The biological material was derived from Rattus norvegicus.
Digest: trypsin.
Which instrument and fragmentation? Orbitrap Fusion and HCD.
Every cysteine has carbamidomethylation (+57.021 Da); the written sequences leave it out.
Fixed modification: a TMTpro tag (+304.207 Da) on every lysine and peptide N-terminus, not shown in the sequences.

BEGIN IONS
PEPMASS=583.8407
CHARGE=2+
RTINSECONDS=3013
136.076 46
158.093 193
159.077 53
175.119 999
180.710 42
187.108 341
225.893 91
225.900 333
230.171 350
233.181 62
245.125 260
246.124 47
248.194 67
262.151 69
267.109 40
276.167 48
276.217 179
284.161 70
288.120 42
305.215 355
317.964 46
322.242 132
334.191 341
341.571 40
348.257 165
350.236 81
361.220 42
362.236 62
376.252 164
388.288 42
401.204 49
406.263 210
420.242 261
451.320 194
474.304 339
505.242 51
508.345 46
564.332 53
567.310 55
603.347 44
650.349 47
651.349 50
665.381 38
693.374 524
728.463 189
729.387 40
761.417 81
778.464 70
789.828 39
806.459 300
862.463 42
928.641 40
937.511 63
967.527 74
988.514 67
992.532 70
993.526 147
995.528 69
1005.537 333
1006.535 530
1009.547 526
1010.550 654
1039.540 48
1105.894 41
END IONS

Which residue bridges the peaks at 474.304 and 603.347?
Gap 129.043: glutamate (E), residue mass 129.043.

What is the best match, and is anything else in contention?
1. TGTELVSR (0.99)

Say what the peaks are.
158.093 [y1-NH3], 175.119 [y1], 245.125 [y2-NH3], 262.151 [y2], 288.120 [internal GTE], 305.215 [whole tag], 361.220 [y3], 401.204 [internal GTEL], 406.263 [b1], 474.304 [y4], 564.332 [b3], 603.347 [y5], 665.381 [a4], 693.374 [b4], 761.417 [y7], 778.464 [a5], 806.459 [b5]

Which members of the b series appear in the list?
b1, b3, b4 and b5.

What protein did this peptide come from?
CBFA2/RUNX1 partner transcriptional co-repressor 2 (Cbfa2t2, A0ABK0M6K1), residues 394 to 401.